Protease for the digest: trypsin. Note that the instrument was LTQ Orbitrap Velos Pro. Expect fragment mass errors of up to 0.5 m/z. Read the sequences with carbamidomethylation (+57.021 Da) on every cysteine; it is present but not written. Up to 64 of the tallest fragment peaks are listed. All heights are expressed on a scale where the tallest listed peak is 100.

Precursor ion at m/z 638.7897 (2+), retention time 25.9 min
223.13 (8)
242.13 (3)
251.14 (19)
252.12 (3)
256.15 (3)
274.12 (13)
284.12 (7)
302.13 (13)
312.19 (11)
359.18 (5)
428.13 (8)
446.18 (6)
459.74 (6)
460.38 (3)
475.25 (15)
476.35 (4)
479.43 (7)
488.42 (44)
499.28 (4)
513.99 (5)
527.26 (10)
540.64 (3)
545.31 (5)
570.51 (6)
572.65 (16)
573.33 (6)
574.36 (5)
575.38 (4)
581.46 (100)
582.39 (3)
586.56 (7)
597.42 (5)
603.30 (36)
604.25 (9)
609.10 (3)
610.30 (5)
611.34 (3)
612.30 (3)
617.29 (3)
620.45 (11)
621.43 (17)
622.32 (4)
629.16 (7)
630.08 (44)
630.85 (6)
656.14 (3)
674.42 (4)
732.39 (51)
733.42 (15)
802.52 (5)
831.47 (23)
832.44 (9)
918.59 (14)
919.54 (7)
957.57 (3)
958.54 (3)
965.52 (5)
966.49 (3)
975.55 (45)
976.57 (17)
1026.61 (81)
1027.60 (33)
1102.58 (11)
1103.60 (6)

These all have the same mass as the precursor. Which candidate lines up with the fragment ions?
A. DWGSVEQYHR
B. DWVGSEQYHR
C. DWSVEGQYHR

Option A: DWGSVEQYHR. b and y ions that find a matching peak: 18 for A, 13 for B and 12 for C.

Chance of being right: 99%
Peak labels: a(2) (274.12); b(2)-H2O (284.12); b(2) (302.13); y(2) (312.19); b(3) (359.18); b(4)-H2O (428.13); b(4) (446.18); y(7)²⁺ (459.74); y(3) (475.25); y(3)+i (476.35); y(8)²⁺ (488.42); b(5)-H2O (527.26); b(5) (545.31); y(9)²⁺ (581.46); y(4) (603.30); y(4)+i (604.25); p-H2O²⁺ (630.08); b(6) (674.42); y(5) (732.39); y(5)+i (733.42); b(7) (802.52); y(6) (831.47); y(6)+i (832.44); y(7) (918.59); y(7)+i (919.54); y(8)-H2O (957.57); y(8)-NH3 (958.54); b(8) (965.52); b(8)+i (966.49); y(8) (975.55); y(8)+i (976.57); b(9) (1102.58); b(9)+i (1103.60)